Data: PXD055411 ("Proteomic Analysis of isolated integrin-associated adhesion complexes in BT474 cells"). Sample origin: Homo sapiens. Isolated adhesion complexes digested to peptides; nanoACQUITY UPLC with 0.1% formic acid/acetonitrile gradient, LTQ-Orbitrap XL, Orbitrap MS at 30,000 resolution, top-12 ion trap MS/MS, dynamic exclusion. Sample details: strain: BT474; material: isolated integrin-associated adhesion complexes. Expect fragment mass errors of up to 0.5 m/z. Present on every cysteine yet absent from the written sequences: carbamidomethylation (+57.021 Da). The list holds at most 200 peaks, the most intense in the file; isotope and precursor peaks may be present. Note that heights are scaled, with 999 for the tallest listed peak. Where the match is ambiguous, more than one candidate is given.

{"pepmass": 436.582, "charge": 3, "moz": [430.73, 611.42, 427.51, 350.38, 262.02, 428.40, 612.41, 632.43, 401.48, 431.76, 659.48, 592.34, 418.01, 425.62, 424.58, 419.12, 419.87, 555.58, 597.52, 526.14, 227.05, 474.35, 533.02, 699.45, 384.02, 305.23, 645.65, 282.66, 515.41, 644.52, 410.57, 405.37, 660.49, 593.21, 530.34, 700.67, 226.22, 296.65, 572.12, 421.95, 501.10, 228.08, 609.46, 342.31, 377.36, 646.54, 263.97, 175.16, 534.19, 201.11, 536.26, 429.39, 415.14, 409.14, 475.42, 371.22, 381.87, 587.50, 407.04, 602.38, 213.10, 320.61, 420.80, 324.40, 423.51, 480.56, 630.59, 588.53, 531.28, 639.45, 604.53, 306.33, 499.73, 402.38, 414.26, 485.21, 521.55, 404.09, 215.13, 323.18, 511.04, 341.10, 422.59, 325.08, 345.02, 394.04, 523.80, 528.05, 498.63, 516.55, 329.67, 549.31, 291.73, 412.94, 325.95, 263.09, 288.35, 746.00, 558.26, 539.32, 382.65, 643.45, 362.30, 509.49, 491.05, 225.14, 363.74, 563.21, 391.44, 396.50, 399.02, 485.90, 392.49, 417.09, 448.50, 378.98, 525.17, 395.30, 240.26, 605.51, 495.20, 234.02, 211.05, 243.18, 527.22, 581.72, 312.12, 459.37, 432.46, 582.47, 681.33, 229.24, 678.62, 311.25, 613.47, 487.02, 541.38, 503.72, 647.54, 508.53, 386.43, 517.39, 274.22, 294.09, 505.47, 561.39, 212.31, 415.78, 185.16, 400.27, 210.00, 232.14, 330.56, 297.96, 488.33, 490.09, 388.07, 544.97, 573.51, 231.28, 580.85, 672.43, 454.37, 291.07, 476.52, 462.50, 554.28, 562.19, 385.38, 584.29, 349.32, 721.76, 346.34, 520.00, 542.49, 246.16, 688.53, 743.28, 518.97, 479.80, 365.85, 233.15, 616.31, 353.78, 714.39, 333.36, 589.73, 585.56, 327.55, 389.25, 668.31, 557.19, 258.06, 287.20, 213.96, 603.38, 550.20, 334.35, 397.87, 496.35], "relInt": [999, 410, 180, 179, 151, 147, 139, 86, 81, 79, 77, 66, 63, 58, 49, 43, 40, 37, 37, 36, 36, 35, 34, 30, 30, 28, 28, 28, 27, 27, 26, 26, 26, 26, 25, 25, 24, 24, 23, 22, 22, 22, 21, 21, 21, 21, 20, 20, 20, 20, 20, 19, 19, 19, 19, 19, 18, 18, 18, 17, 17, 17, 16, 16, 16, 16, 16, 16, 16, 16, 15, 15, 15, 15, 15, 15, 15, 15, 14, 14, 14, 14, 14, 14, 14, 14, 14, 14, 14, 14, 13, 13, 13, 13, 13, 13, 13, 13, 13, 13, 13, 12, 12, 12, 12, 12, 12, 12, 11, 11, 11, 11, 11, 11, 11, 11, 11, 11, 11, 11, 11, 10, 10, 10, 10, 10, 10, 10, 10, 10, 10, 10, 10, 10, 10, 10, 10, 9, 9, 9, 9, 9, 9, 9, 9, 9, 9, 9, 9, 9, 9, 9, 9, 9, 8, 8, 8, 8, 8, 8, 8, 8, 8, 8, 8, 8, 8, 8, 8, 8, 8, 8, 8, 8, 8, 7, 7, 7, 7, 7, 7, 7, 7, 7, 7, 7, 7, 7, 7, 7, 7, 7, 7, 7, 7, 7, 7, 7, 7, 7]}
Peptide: VLS(+79.97)AVVQTLVAK (0.35); VLSAVVQT(+79.97)LVAK (0.15); something unlisted (0.50)
Localization is not certain.
Peak assignments under the best match:
| m/z | ion |
|---|---|
| 659.48 | y6 |
| 660.49 | y6 isotope |